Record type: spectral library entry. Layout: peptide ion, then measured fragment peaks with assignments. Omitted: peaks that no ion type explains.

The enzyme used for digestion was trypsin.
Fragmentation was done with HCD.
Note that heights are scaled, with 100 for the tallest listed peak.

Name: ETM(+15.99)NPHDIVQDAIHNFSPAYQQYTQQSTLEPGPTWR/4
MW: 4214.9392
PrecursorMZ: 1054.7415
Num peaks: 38
101.072 4 imm. Q
110.072 3 imm. H
120.081 3 imm. F
136.076 14 imm. Y
175.119 5 y1+
215.139 2 internal TL
230.114 6 internal TQ
257.124 5 internal QQ
292.129 6 internal YQ
357.190 5 y6++
358.172 3 internal TQQ
361.199 3 y2+
420.189 3 internal YQQ
460.219 3 internal PAYQ
521.237 2 internal QQYT
559.298 5 y4+
588.278 3 internal PAYQQ
616.320 6 y5+
696.350 3 y6-NH3+
713.373 100 y6+
824.402 3 y7-H2O+
842.416 26 y7+
866.395 3 b15++
939.927 4 b16++
954.405 3 b8+
955.502 9 y8+
974.437 6 b17-H2O++
983.443 8 b17++
1056.549 10 y9+
1058.484 4 b19-H2O++
1067.489 10 b19++
1143.580 16 y10+
1149.020 6 b20++
1204.542 3 b21-NH3++
1213.044 5 b21++
1271.638 6 y11+
1277.077 4 b22++
1500.744 3 y13+
Match confidence: confident

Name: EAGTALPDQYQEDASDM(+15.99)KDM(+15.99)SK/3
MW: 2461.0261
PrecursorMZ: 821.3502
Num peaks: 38
131.082 14 internal GT-CO
136.076 5 imm. Y
141.066 14 internal GT-H2O
159.076 7 internal GT
173.092 38 a2+
183.077 30 b2-H2O+
201.087 20 b2+
213.087 17 internal PD
230.114 19 a3+
244.093 5 internal DQ
292.130 4 internal QY
341.146 100 b4-H2O+
381.180 18 y3+
412.183 50 b5-H2O+
430.193 7 b5+
454.229 5 internal LPDQ
496.207 15 y4+
504.208 17 internal PDQY
525.266 17 b6-H2O+
543.277 4 b6+
632.268 4 internal PDQYQ
707.337 6 y6-CH4SO+
771.337 13 y6+
909.399 5 y8-CH4SO+
928.385 21 y16-CH4SO++
951.380 4 y16-H2O++
951.877 6 y16-NH3++
960.383 35 y16++
973.388 7 y8+
980.431 13 y9-CH4SO+
1044.433 14 y9+
1095.463 12 y10-CH4SO+
1159.457 6 y10+
1224.509 12 y11-CH4SO+
1288.506 5 y11+
1289.504 6 y11+ isotope
1352.556 5 y12-CH4SO+
1579.625 4 y13+
Match confidence: confident

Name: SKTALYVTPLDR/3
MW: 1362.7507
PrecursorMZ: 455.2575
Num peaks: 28
136.076 63 imm. Y
158.093 8 y1-NH3+
173.092 8 internal TA
173.129 9 internal VT-CO
175.119 66 y1+
183.113 6 internal VT-H2O
183.149 38 internal PL-CO
199.108 4 b2-NH3+
201.124 14 internal VT
211.144 13 internal PL
216.134 10 b2+
229.118 6 internal LD
250.645 15 y4++
268.166 7 internal TAL-H2O
273.119 4 y2-NH3+
286.176 10 internal TAL
290.146 11 y2+
403.231 17 y3+
483.256 4 y4-NH3+
483.292 4 b5-H2O+
500.283 100 y4+
601.331 41 y5+
636.371 4 a6+
646.356 9 b6-H2O+
664.366 23 b6+
682.388 7 y6-H2O+
700.402 13 y6+
763.432 9 b7+
Match confidence: confident